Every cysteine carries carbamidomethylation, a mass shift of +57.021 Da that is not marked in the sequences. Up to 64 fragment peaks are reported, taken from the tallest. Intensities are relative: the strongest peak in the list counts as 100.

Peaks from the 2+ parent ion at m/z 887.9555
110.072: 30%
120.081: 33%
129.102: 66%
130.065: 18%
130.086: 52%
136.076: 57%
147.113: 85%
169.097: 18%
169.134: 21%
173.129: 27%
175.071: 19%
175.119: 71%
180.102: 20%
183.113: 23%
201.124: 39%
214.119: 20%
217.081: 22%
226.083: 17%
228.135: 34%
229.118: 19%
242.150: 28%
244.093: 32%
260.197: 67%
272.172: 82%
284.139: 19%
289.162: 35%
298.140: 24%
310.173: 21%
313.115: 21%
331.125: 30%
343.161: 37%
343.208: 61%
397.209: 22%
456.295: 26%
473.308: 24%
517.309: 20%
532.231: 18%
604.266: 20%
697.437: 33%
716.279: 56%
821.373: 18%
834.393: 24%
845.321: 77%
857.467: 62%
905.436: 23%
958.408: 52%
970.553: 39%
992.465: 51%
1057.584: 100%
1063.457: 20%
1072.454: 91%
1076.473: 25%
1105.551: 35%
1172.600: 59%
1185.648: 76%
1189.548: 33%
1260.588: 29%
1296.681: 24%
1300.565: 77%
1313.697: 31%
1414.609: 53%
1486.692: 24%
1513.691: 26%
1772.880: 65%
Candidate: SSSSLQQSLCGALLAPR, 0.99
Chemical formula: C73H127N23O26S
Mass error: -4.4 ppm
Intensity explained: 29%
Peak identities:
110.072: 30% none
120.081: 33% none
129.102: 66% none
130.065: 18% none
130.086: 52% none
136.076: 57% none
147.113: 85% none
169.097: 18% none
169.134: 21% none
173.129: 27% none
175.071: 19% b2
175.119: 71% y1
180.102: 20% none
183.113: 23% none
201.124: 39% none
214.119: 20% none
217.081: 22% none
226.083: 17% none
228.135: 34% none
229.118: 19% none
242.150: 28% int GAL
244.093: 32% b3-H2O
260.197: 67% none
272.172: 82% y2
284.139: 19% none
289.162: 35% none
298.140: 24% none
310.173: 21% none
313.115: 21% none
331.125: 30% b4-H2O
343.161: 37% none
343.208: 61% y3
397.209: 22% none
456.295: 26% y4
473.308: 24% none
517.309: 20% none
532.231: 18% none
604.266: 20% none
697.437: 33% y7
716.279: 56% none
821.373: 18% none
834.393: 24% none
845.321: 77% none
857.467: 62% y8
905.436: 23% none
958.408: 52% none
970.553: 39% y9
992.465: 51% none
1057.584: 100% y10
1063.457: 20% none
1072.454: 91% none
1076.473: 25% none
1105.551: 35% none
1172.600: 59% none
1185.648: 76% y11
1189.548: 33% none
1260.588: 29% none
1296.681: 24% y12-NH3
1300.565: 77% none
1313.697: 31% y12
1414.609: 53% none
1486.692: 24% none
1513.691: 26% none
1772.880: 65% none

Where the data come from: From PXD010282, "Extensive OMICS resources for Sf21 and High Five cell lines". The study's record names Spodoptera frugiperda and Trichoplusia ni. Experimental condition: strain: Sf21; material: cells; extract: tryptic peptides, high pH reversed-phase prefractionated; method: MaxQuant Andromeda peak list, HCD FTMS. For digestion, trypsin was used. These are deconvoluted peaks, so an ion of higher charge, the precursor included, can appear at its 1+ m/z.